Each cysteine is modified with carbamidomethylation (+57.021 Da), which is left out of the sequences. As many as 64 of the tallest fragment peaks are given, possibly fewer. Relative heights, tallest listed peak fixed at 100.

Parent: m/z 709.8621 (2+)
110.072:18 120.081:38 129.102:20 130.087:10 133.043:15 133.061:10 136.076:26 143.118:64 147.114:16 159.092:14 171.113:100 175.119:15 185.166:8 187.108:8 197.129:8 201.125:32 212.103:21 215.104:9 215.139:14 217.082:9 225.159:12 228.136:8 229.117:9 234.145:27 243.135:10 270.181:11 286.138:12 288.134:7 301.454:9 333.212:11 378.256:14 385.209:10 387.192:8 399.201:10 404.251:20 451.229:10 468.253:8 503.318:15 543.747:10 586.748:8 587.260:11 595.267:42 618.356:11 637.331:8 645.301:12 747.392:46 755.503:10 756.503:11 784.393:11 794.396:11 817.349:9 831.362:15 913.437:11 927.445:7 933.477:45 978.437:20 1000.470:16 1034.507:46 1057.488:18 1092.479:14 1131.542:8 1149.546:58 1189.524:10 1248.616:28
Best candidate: VAVDTWEDVAVSK
Posterior probability: 99%
PTMs: none
Elemental formula: C63H99N15O22
Explained intensity: 53%
Backbone bonds with an ion: 11 of 12
Source protein: Collagen alpha-6(VI) chain isoform X1 (LOC100535278, A0AC58H351)
Residues: 599-611
Taxon: Danio rerio
Neutral mass: 1417.710 Da
Order taken from the database: V1-A2
Peak labels: 129.102 y1-H2O, 130.087 y1-NH3, 143.118 a2, 147.114 y1, 159.092 immonium W, 171.113 b2, 187.108 int. VS, 215.104 int. VD, 217.082 int. DT, 234.145 y2, 270.181 b3, 286.138 int. AVD, 288.134 int. TW, 333.212 y3, 385.209 b4, 404.251 y4, 468.253 b5-H2O, 503.318 y5, 618.356 y6, 747.392 y7, 933.477 y8, 1034.507 y9, 1131.542 y10-H2O, 1149.546 y10, 1248.616 y11

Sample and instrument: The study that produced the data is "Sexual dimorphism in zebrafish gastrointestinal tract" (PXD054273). Sample: Danio rerio. Digestion: trypsin. Acquisition details: instrument Q Exactive HF, fragmentation HCD.